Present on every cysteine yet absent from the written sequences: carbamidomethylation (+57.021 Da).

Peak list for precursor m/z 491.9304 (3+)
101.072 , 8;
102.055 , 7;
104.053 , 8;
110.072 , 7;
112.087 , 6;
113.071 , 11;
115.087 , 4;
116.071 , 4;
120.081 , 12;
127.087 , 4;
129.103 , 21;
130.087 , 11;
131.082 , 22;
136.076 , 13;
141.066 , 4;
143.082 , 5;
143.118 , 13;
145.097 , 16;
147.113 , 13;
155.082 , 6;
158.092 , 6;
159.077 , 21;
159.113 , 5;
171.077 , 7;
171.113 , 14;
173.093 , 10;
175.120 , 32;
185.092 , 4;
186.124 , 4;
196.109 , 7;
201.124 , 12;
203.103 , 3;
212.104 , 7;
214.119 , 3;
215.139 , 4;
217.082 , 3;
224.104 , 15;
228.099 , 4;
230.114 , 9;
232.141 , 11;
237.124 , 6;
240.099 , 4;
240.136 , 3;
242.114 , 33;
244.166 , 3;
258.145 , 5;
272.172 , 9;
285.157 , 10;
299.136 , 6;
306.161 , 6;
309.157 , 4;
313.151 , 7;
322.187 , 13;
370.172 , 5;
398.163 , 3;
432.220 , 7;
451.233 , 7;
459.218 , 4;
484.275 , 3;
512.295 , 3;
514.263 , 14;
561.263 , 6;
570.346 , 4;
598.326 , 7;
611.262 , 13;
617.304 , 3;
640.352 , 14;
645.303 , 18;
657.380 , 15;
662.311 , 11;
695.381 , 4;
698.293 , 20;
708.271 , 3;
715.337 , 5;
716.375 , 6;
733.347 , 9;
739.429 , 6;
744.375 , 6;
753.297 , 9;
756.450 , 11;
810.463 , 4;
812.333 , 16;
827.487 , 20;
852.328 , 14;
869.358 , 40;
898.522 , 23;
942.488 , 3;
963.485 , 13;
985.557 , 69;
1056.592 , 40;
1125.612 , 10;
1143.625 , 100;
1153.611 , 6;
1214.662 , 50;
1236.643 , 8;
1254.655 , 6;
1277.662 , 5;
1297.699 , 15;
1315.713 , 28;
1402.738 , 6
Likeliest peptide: ASTASASAAVSAARPR
Reliability: 0.99
Also possible: none in contention
Calculated monoisotopic mass: 1472.7696 Da
Protein match: Serine/threonine-protein kinase MARK2 (MARK2, Q7KZI7)
Residues whose order the peaks leave open: A12-R14
Labelled peaks:
mz,ion
112.087,R-17 immonium
115.087,int. AA-28
131.082,a_2
141.066,b_2-18
143.082,int. AA
143.118,int. AV-28
145.097,int. TA-28
155.082,int. TA-18
158.092,y_1-17
159.077,b_2
171.113,int. AV
173.093,int. TA
175.120,y_1
212.104,int. ASA-18
230.114,int. ASA
240.136,int. AVS-18
242.114,b_3-18
258.145,int. AVS
272.172,y_2
313.151,b_4-18
484.275,y_10-18(2+)
570.346,y_5
640.352,y_6-17
657.380,y_6
739.429,y_7-17
756.450,y_7
810.463,y_8-17
827.487,y_8
898.522,y_9
985.557,y_10
1056.592,y_11
1125.612,y_12-18
1143.625,y_12
1214.662,y_13
1297.699,y_14-18
1315.713,y_14
1402.738,y_15

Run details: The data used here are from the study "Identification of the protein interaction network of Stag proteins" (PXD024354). The sample derives from Homo sapiens. Sample conditions: strain: HCT116 RAD21-mAID-mClover OsTIR1; material: chromatin-bound protein immunoprecipitate. Peptides were produced with trypsin as the protease. Spectrometer: Q Exactive. These are deconvoluted peaks, so an ion of higher charge, the precursor included, can appear at its 1+ m/z.